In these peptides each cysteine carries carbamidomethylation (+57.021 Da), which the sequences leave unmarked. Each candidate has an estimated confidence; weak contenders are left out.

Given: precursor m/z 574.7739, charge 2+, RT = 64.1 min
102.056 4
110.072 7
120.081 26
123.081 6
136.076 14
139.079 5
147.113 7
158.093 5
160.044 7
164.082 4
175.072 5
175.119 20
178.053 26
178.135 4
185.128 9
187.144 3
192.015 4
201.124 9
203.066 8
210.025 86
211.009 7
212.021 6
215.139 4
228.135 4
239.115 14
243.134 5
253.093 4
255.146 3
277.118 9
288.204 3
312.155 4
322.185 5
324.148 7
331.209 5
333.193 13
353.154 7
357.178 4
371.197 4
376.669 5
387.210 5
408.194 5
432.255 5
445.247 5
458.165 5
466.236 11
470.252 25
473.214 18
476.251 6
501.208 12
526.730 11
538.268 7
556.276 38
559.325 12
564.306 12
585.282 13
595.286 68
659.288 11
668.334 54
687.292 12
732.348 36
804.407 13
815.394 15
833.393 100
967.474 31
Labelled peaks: y1 (147.113), y2 (333.193), y3 (470.252), y4 (585.282), y5 (732.348), y6 (833.393), b2 (203.066), y6-H2O++ (408.194), a2 (175.072), int. TFDH (501.208), H immonium (110.072), F immonium (120.081)
Peptide candidates:
1) SDITFDHWK (prob. 99%)
Mods: none | Chemical formula: C53H73N13O16 | Calculated mass: 1147.5298 Da | Bond coverage: 7 of 8 | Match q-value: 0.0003 | Neutral mass: 1147.533 Da | Order not fixed by the main ion series: S1-D2

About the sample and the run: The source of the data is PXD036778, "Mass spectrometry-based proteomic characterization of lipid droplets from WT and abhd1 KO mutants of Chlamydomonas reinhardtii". Sample: Chlamydomonas reinhardtii. Sample details: material: isolated lipid droplets; treatment: nitrogen starvation; genotype: abhd1-1 knockout. Protein digestion was performed with trypsin. Data acquired on Q Exactive HF.